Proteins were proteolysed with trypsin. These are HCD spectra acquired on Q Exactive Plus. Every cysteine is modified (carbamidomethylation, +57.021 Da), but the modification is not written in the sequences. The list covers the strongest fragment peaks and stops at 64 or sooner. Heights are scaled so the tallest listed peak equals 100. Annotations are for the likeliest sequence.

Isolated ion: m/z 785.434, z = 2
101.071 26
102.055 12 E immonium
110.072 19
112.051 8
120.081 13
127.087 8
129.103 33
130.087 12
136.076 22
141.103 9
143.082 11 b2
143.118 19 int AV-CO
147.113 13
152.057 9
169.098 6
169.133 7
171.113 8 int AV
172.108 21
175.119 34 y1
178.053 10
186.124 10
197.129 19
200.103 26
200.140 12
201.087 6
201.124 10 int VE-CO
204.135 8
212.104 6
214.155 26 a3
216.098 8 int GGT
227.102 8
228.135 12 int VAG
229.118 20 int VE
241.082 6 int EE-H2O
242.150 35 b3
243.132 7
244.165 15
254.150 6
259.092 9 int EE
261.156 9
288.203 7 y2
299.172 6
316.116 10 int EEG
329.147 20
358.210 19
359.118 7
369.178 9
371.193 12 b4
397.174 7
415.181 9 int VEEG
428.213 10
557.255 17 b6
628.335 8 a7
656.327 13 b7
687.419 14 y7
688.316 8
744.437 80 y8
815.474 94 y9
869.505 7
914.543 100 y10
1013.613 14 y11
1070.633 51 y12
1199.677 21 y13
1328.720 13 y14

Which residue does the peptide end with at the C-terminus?
R, that is, arginine.

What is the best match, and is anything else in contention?
  AAVEEGVVAGGGTALIR: high

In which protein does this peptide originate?
Chaperonin GroEL (groEL, A0ABY2CK96, Methylomonas methanica), residues 405 to 421 (not unique: other genes encoding it, 1).

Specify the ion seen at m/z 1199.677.
The peak at m/z 1199.677 is y13: the last 13 residues (EGVVAGGGTALIR), charge 1+.

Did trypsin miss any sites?
Zero missed sites.

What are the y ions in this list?
y1, y2, y7, y8, y9, y10, y11, y12, y13 and y14.